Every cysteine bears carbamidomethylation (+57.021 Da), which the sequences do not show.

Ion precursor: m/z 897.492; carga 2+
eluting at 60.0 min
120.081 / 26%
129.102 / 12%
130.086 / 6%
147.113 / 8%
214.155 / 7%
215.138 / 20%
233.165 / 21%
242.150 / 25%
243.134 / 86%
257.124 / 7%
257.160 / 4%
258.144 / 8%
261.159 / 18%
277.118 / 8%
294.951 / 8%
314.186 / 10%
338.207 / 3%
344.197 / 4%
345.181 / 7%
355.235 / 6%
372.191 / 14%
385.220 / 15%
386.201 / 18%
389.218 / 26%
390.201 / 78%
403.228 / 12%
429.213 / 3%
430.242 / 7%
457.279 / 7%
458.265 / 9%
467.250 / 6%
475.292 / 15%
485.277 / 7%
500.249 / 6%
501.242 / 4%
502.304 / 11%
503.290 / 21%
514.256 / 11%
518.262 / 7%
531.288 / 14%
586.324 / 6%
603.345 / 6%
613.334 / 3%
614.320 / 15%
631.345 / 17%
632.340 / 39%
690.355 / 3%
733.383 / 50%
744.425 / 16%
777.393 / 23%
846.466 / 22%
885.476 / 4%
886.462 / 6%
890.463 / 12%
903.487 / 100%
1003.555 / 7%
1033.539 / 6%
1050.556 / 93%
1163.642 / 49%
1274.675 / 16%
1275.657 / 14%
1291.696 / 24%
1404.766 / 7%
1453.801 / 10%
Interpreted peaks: y1 +K = 147.113, y3 +QQ = 403.228, y4 +Q = 531.288, y5 +T = 632.340, y6 +T = 733.383, y7 +L = 846.466, y8 +G = 903.487, y9 +F = 1050.556, y10 +L = 1163.642, y11 +Q = 1291.696, b2 +LE = 243.134, b3 +F = 390.201, b4 +L = 503.290, b5 +Q = 631.345, b6 +L = 744.425, y1-H2O = 129.102, y1-NH3 = 130.086, y2-H2O = 257.160, y2-NH3 = 258.144, y3-H2O = 385.220, y3-NH3 = 386.201, y4-NH3 = 514.256, y8-H2O = 885.476, y8-NH3 = 886.462, y11-NH3 = 1274.675, b3-H2O = 372.191, b4-H2O = 485.277, b5-H2O = 613.334, b5-NH3 = 614.320, a2 = 215.138, a4 = 475.292, a5 = 603.345, int. LQ-CO = 214.155, int. FL-CO = 233.165, int. LQ = 242.150, int. QQ = 257.124, int. FL = 261.159, int. EF = 277.118, int. LQL = 355.235, int. FLQ = 389.218, int. FLQL = 502.304, int. EFLQ = 518.262, imm(F) = 120.081
Peptide matches:
- LEFLQLFGLTTQQQK (almost certain, 99%)
PTMs: none; Formula: C83H132N20O24; Theoretical neutral mass: 1792.9723 Da; Intensity explained: 86%; Protein match: Genetic suppressor element 1 (GSE1, Q14687); Taxon: Homo sapiens; Observed mass: 1792.969 Da

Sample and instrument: The sample material stems from Homo sapiens. enzyme=trypsin. Fragmentation: HCD.